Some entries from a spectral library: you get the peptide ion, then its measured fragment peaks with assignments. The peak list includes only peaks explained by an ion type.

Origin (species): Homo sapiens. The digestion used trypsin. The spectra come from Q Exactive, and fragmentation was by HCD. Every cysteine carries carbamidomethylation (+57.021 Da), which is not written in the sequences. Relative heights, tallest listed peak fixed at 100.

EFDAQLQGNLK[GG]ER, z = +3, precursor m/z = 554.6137
101.072 53 Q immonium
102.056 18 a1
120.081 100 F immonium
159.077 24 internal DA-CO
175.119 47 y1
187.072 29 internal DA
200.103 28 internal AQ
214.155 11 internal QL-CO
242.150 26 internal QL
249.124 46 a2
259.108 60 b2-H2O
304.162 37 y2
315.130 33 internal DAQ
374.135 53 b3-H2O
428.215 9 internal DAQL
445.172 15 b4-H2O
470.753 18 y7-H2O^2
471.250 20 y7-NH3^2
546.302 43 y3
591.324 14 y9-H2O^2
659.387 22 y4
773.429 15 y5
813.424 13 y6-NH3
830.450 86 y6
941.480 17 y7-NH3
958.509 30 y7
1071.591 15 y8
Confidence: 99%

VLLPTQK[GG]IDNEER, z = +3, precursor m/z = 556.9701
101.072 9 Q immonium
102.056 8 E immonium
171.113 11 internal PT-CO
175.119 20 y1
181.097 4 internal PT-H2O
183.150 8 internal LP-CO
185.165 100 a2
199.108 8 internal PT
211.145 6 internal LP
213.160 95 b2
304.162 21 y2
309.156 11 internal PTQ-H2O
326.244 4 b3
327.167 5 internal PTQ
433.207 5 y3
547.249 23 y4
564.277 10 y8-H2O^2
564.773 10 y8-NH3^2
569.307 8 internal PTQK[GG]
573.282 4 y8^2
623.808 6 y9^2
662.276 32 y5
663.333 6 y10-H2O^2
663.826 7 y10-NH3^2
672.333 37 y10^2
728.876 7 y11^2
729.377 9 y11^2 M+1
775.360 26 y6
1017.499 13 y7
1145.552 6 y8
1246.607 5 y9
1247.602 5 y9 M+1
Confidence: 99%

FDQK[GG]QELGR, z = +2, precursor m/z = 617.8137
101.072 41 Q immonium
120.081 100 F immonium
157.108 4 y1-H2O
158.093 5 y1-NH3
175.120 26 y1
215.114 9 y2-NH3
232.141 96 y2
235.108 23 a2
244.093 10 internal DQ
258.109 4 internal QE
263.103 23 b2
345.225 49 y3
371.204 8 internal QK[GG]
373.150 5 b3-H2O
391.162 12 b3
456.257 6 y4-H2O
474.268 57 y4
477.761 43 y7-H2O^2
478.256 32 y7-NH3^2
486.231 5 internal DQK[GG]
486.766 5 y7^2
544.280 6 y8^2
584.319 14 y5-H2O
585.301 13 y5-NH3
602.328 95 y5
633.300 7 b4
844.466 51 y6
954.518 4 y7-H2O
955.502 8 y7-NH3
972.525 17 y7
1087.552 10 y8
Confidence: 99%